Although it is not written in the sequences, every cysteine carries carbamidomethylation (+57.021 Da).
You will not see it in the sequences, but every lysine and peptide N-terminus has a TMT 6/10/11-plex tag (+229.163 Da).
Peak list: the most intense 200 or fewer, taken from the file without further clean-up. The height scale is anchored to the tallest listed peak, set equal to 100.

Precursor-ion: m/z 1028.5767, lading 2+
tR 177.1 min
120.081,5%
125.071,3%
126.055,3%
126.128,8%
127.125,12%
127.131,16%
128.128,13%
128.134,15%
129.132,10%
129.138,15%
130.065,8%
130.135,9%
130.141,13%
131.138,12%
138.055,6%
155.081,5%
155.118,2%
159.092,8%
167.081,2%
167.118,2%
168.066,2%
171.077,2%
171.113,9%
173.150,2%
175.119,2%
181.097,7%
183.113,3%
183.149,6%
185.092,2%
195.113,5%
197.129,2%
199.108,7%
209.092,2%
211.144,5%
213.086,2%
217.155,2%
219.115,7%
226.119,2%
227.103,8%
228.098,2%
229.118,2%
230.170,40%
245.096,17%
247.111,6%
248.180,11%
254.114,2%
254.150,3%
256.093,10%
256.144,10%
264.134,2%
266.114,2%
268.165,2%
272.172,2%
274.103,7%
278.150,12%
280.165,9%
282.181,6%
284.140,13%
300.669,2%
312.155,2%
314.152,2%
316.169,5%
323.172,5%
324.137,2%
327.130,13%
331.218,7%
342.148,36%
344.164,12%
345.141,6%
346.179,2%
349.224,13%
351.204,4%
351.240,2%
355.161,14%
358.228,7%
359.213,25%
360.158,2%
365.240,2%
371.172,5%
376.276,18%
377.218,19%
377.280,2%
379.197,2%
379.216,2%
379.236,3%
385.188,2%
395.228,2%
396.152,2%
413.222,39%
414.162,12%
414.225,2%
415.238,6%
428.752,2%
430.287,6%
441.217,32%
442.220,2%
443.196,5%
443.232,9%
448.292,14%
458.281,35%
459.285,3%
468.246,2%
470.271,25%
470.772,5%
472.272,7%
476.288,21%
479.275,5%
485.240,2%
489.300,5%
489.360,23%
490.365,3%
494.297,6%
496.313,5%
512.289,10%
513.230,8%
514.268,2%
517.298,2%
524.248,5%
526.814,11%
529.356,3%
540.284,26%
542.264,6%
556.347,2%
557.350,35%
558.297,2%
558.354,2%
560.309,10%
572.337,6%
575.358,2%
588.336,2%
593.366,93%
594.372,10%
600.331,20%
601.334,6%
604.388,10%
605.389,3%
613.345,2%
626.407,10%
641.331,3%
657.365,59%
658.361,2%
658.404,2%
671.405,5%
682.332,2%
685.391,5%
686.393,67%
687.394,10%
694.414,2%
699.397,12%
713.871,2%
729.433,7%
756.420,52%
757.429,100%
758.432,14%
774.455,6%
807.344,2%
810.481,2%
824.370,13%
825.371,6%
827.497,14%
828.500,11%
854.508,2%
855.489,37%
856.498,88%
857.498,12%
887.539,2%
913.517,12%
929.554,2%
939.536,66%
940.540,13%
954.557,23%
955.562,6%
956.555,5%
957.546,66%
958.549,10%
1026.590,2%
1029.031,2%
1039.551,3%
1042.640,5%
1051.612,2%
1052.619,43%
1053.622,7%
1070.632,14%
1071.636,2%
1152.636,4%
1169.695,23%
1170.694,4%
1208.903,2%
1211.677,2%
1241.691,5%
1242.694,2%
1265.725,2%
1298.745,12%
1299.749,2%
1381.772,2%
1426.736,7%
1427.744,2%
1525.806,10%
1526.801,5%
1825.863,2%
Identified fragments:
217.155 y2 +VV
560.309 y5 +PM[+15.9949]V
657.365 y6 +P
359.213 b1 +E
458.281 b2 +V
557.350 b3 +V
686.393 b4 +E
757.429 b5 +A
856.498 b6 +V
957.546 b7 +T
1070.632 b8 +I
1169.695 b9 +V
1298.745 b10 +E
496.313 y5-CH4SO
593.366 y6-CH4SO
694.414 y7-CH4SO
939.536 b7-H2O
1052.619 b8-H2O
1381.772 b11-H2O
331.218 a1
430.287 a2
529.356 a3
729.433 a5
828.500 a6
929.554 a7
1042.640 a8
342.148 internal-PPM[+15.9949]
344.164 internal-PM[+15.9949]V
346.179 internal-M[+15.9949]VV
441.217 internal-PPM[+15.9949]V
443.196 internal-TPPM[+15.9949]
443.232 internal-PM[+15.9949]VV
540.284 internal-PPM[+15.9949]VV
230.170 whole tag
126.128 tag reporter
127.125 tag reporter
127.131 tag reporter
128.128 tag reporter
128.134 tag reporter
129.132 tag reporter
129.138 tag reporter
130.135 tag reporter
130.141 tag reporter
131.138 tag reporter
442.220 internal-PPM[+15.9949]V iso1
459.285 b2 iso1
558.354 b3 iso1
594.372 y6-CH4SO iso1
687.394 b4 iso1
758.432 b5 iso1
857.498 b6 iso1
940.540 b7-H2O iso1
958.549 b7 iso1
1053.622 b8-H2O iso1
1071.636 b8 iso1
1170.694 b9 iso1
1299.749 b10 iso1
Match: EVVEAVTIVETPPM[+15.9949]VVV
Confidence: 80%
Other contenders: EVVEAVTIVETPP[+15.9949]MVVV, probability 20%
Localization is not certain.
Taxon: Homo sapiens
Neutral mass: 2055.139 Da

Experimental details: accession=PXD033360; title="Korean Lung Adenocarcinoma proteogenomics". Sample species: Homo sapiens. Experimental condition: material: lung tissue; clinical group: never-smoker lung adenocarcinoma without EGFR or ALK alteration; extract: tryptic peptides, high-pH reversed-phase fraction, global proteome; fraction: 1. The protease used was trypsin. Peptides were fragmented with HCD and the spectra were recorded on Q Exactive.